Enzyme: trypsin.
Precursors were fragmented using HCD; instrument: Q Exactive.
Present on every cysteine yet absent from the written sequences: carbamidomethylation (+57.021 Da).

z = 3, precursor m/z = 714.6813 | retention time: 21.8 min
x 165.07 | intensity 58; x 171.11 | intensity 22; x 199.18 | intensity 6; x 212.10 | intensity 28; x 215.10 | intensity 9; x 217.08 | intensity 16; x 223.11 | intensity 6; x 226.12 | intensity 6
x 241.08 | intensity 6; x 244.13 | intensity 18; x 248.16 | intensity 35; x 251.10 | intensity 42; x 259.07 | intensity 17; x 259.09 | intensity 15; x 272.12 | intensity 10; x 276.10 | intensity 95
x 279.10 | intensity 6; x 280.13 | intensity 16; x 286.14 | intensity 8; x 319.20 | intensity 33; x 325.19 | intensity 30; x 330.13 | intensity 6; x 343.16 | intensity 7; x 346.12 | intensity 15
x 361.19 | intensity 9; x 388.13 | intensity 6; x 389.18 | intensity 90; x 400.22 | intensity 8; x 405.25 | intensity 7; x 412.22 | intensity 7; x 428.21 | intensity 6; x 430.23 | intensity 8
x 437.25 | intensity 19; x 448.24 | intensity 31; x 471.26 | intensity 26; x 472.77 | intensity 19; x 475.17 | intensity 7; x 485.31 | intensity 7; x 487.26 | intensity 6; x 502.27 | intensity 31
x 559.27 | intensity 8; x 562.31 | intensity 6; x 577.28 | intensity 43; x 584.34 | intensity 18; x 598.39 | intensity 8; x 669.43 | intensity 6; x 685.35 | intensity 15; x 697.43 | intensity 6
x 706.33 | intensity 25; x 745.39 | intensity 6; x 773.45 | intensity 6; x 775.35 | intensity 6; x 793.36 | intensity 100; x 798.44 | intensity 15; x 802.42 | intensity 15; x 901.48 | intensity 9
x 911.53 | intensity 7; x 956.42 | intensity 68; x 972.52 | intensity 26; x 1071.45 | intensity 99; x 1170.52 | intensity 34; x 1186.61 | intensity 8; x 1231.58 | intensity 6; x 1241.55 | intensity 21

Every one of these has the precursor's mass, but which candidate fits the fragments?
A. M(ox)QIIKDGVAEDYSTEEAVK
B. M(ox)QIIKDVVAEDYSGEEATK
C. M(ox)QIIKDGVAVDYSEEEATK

C = M(ox)QIIKDGVAVDYSEEEATK. Matched b and y fragment ions: 9 for A, 8 for B and 18 for C.

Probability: 99%
Ion assignments:
171.11	int(VA)
212.10	b2-64
215.10	int(VD)
217.08	int(SE)
223.11	int(YS-28)
241.08	int(EE-18)
244.13	int(KD)
248.16	y2
251.10	int(YS)
259.07	b2-17
259.09	int(EE)
272.12	int(DGV)
276.10	b2
279.10	int(DY)
286.14	int(AVD)
319.20	y3
325.19	b3-64
330.13	int(EEA)
343.16	int(DGVA)
346.12	int(SEE)
361.19	a3
388.13	int(EEE)
389.18	b3
400.22	int(KDGV)
430.23	y4-18
448.24	y4
475.17	int(SEEE)
502.27	b4
559.27	y5-18
577.28	y5
706.33	y6
745.39	b6
775.35	y7-18
793.36	y7
802.42	b7
901.48	b8
956.42	y8
972.52	b9
1071.45	y9
1170.52	y10
1186.61	b11
1241.55	y11